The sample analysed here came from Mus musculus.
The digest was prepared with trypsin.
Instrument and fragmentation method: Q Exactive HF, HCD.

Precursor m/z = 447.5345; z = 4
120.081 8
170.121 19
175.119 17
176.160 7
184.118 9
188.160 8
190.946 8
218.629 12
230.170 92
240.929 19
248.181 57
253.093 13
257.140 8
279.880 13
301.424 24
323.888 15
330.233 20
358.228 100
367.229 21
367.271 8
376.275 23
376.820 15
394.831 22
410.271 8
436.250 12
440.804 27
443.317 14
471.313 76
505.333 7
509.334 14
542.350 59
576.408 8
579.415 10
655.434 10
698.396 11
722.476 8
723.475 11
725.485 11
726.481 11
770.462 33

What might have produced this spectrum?
[+229.1629]-QLALDHFK[+229.1629]K[+229.1629]
Certainty: very strong

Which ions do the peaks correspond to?
376.275 y1+, 367.271 y2++, 440.804 y3++, 509.334 y4++, 358.228 b1+, 471.313 b2+, 542.350 b3+, 655.434 b4+, 770.462 b5+, 330.233 a1+, 443.317 a2+, 253.093 int(DH), 505.333 int(FK[+229.1629]), 120.081 imm(F), 230.170 whole tag

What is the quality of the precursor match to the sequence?
Theoretical m/z 447.5341; mass error +0.8 ppm.

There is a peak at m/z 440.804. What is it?
The ion y3++ gives the peak at m/z 440.804; it corresponds to the last 3 residues (FKK), charge 2+.

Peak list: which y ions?
y1, y2, y3 and y4.

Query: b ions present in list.
b1, b2, b3, b4 and b5.